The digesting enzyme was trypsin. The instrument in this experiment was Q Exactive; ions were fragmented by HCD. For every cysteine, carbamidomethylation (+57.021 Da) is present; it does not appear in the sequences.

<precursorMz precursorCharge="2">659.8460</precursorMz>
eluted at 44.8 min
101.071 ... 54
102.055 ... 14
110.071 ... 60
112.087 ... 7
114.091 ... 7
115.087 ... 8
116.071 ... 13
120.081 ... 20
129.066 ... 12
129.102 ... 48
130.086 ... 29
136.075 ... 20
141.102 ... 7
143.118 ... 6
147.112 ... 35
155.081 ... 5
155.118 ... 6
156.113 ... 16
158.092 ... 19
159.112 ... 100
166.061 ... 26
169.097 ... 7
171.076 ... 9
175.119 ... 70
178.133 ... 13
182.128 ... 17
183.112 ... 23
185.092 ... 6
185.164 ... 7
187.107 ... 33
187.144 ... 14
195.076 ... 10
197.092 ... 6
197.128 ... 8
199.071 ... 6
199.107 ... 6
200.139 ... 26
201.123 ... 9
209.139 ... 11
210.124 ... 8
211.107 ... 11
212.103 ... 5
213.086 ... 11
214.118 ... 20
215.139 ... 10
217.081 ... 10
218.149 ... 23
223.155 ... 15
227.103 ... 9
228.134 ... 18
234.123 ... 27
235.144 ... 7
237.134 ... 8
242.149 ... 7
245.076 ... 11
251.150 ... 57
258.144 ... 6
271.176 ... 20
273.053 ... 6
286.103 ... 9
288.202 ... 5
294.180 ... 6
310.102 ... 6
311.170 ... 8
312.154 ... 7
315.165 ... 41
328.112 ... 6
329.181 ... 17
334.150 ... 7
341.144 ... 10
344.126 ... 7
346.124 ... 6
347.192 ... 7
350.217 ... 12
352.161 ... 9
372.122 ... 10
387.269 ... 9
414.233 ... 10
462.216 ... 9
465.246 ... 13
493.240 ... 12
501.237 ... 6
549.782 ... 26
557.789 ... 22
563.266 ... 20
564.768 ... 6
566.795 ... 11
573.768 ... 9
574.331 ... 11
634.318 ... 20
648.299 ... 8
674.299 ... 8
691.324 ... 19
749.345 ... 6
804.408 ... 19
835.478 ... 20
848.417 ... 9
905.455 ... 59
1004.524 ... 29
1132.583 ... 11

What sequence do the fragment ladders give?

With a charge of 2+, the precursor at m/z 659.8460 amounts to 1317.677 Da as a neutral molecule.

y ladder, starting at 19.018 for water plus a proton, read from the C-terminus:
y1 147.112: +128.094 = K
y2 218.149: +71.037 = A
y3 347.192: +129.043 = E
y4 462.216: +115.024 = D
y5 563.266: +101.050 = T
y6 691.324: +128.058 = Q
y7 804.408: +113.084 = L/I
y8 905.455: +101.047 = T
y9 1004.524: +99.069 = V
y10 1132.583: +128.059 = Q
From the last y ion to the intact peptide (MH+): 186.10 = a gap consistent with S + V

In the b series, reading runs from the N-terminus and begins at a proton (1.007):
b2 187.107: +186.100 = a gap consistent with S + V
b3 315.165: +128.058 = Q
b4 414.233: +99.068 = V

The steps fix <186.100>QVTLQTDEAK, where a mass stands for residues that they leave open. Any L could be I.

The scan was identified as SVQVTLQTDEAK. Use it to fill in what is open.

Gap 186.100 -> SV (186.100)
Calculated mass 1317.678 Da; observed 1317.677 Da.

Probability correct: 99%
Matched peaks: {"159.112": "a2", "905.455": "y8", "101.071": "Imm-Q", "129.102": "y1-H2O", "315.165": "b3", "147.112": "y1", "187.107": "b2", "1004.524": "y9", "130.086": "y1-NH3", "200.139": "y2-H2O", "218.149": "y2", "557.789": "y10-H2O²⁺", "563.266": "y5", "691.324": "y6", "804.408": "y7", "329.181": "y3-H2O", "102.055": "Imm-E", "1132.583": "y10", "566.795": "y10²⁺", "414.233": "b4", "462.216": "y4", "201.123": "y2-NH3", "674.299": "y6-NH3", "169.097": "b2-H2O", "347.192": "y3", "346.124": "int. TDE", "328.112": "int. TDE-H2O"}